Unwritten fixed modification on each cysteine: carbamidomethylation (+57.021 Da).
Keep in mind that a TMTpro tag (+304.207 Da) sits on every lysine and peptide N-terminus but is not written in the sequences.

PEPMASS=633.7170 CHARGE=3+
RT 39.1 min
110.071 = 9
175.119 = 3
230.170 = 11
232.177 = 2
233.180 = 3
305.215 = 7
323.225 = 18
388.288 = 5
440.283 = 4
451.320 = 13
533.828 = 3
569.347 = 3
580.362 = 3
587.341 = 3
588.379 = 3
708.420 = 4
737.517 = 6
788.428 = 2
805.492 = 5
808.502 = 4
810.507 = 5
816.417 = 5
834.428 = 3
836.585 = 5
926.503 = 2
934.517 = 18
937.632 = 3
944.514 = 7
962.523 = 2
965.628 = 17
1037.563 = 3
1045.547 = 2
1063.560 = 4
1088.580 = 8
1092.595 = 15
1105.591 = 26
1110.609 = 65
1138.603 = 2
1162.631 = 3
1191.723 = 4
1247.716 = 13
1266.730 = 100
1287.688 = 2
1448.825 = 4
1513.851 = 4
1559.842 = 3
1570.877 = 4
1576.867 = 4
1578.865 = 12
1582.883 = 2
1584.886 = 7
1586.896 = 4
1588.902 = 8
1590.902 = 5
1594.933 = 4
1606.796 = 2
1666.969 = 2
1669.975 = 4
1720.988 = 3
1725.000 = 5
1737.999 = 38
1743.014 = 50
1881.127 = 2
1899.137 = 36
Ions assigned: y1 at 451.32, y2 at 580.36, y3 at 708.42, y5 at 934.52, y6 at 1063.56, y7 at 1162.63, b1 at 737.52, b2 at 836.59, b3 at 965.63, b5 at 1191.72, b7 at 1448.83, y6-H2O at 1045.55, a3 at 937.63, p at 1899.14, whole tag at 305.22
Candidates:
1. KVEPEQEK (0.90)
PTMs: only the fixed ones | Theoretical neutral mass: 1898.1295 Da | Matched intensity: 21% | Cleavages seen: 6 of 7 | Protein match: Delayed-rectifier potassium channel regulatory subunit KCNS2 (Kcns2, Q9ER26) | Residues: 127-134 | Observed mass: 1898.129 Da | Residues the ladder does not order: P4-E5

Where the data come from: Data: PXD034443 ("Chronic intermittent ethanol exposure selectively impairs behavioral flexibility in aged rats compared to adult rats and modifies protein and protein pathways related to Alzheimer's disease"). The sample comes from Rattus norvegicus. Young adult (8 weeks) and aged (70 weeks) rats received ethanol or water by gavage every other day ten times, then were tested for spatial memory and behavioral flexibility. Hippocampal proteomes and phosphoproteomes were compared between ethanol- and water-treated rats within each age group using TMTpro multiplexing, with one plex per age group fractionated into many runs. Conditions of this sample: material: hippocampus; time: young adult (8 weeks old at start); tmt mix: ethanol gavage and water gavage rats; fraction: 2. The proteins underwent trypsin digestion. Acquisition was done on Q Exactive HF.